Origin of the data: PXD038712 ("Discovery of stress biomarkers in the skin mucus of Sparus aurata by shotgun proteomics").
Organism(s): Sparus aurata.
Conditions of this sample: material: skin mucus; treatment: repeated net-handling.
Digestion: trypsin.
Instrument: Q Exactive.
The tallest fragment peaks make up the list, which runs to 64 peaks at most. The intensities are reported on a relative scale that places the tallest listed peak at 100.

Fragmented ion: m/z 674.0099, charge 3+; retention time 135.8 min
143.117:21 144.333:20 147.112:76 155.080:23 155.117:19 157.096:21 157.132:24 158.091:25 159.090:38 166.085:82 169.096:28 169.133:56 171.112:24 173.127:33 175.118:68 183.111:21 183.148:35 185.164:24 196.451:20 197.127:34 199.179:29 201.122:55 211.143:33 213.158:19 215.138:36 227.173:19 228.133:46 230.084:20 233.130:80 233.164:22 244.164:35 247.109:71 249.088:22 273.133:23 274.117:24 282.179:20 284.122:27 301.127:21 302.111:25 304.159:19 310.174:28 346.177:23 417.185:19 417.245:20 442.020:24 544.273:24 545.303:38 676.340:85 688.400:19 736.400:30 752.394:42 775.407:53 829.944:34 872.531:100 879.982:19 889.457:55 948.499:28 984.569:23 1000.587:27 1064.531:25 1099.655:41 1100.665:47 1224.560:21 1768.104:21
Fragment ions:
ion	m/z
y1+ +R	175.118
y2+ +E	304.159
y3+ +L	417.245
y4+ +Q	545.303
y5+ +M	676.340
y6+ +V	775.407
y11+	1224.560
b2+ +LN	228.133
y1-NH3+	158.091
b12-H2O+	1064.531
Proposed peptide: LNAGEVLVGDGGYVMQLER (prob. 0.60); alternatively LNAGEVIVGDGGYVMQLER (prob. 0.25)
Leucine and isoleucine cannot be told apart here.
Measured neutral mass: 2019.008 Da